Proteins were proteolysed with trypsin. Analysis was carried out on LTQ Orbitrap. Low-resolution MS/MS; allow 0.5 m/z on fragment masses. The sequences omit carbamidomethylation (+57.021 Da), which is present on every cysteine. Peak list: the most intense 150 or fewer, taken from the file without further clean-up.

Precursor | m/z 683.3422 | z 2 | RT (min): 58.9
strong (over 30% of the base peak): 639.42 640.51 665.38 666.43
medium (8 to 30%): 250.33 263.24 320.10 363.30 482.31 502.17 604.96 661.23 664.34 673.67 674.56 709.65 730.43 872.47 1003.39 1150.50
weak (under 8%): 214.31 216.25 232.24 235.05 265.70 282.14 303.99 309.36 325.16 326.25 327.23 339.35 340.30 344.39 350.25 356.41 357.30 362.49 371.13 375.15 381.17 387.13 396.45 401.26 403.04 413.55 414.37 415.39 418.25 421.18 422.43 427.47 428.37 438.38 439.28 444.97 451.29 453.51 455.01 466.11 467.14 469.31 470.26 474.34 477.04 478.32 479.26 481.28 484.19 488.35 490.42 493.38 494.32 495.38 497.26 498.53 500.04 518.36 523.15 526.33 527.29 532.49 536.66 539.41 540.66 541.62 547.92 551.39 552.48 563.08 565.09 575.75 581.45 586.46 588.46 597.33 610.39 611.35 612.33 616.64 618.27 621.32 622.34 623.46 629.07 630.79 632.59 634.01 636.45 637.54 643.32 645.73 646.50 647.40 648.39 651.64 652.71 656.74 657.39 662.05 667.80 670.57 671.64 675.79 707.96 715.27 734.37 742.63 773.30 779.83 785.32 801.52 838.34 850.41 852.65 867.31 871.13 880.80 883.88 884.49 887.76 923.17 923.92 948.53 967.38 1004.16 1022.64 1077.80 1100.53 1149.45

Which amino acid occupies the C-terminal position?
Residue: lysine (K).

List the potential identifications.
TNFMYQVDTLK(+6)
Chance of being right: 0.99

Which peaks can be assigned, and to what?
482.31 y4; 581.45 y5; 709.65 y6; 872.47 y7; 1003.39 y8; 502.17 y8++; 1150.50 y9; 363.30 b3; 494.32 b4; 785.32 b6; 884.49 b7; 1100.53 b9; 639.42 b5-H2O; 674.56 precursor-H2O++